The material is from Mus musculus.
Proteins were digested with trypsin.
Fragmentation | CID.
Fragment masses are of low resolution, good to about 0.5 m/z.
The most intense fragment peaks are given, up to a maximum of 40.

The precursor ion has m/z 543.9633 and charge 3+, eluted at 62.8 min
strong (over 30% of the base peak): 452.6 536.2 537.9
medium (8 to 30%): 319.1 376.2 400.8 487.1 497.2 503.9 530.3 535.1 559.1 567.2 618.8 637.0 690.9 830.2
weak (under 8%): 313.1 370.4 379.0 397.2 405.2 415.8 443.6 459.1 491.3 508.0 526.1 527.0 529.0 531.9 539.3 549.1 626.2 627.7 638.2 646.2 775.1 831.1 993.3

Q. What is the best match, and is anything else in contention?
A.
1) (+229.16)-VIDC(+57.02)LYTC(+57.02)K(+229.16) [95%]

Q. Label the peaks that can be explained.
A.
* 319.1 = y3++
* 376.2 = y1
* 400.8 = y4++
* 415.8 = b5++
* 497.2 = b6++
* 536.2 = y2
* 537.9 = p-H2O+++
* 618.8 = b8-H2O++
* 627.7 = b8++
* 637.0 = y3
* 830.2 = b5
* 831.1 = b5 iso1
* 993.3 = b6

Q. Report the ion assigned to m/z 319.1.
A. m/z: 319.1 | Ion: y3++ | Description: the last 3 residues (TCK), charge 2+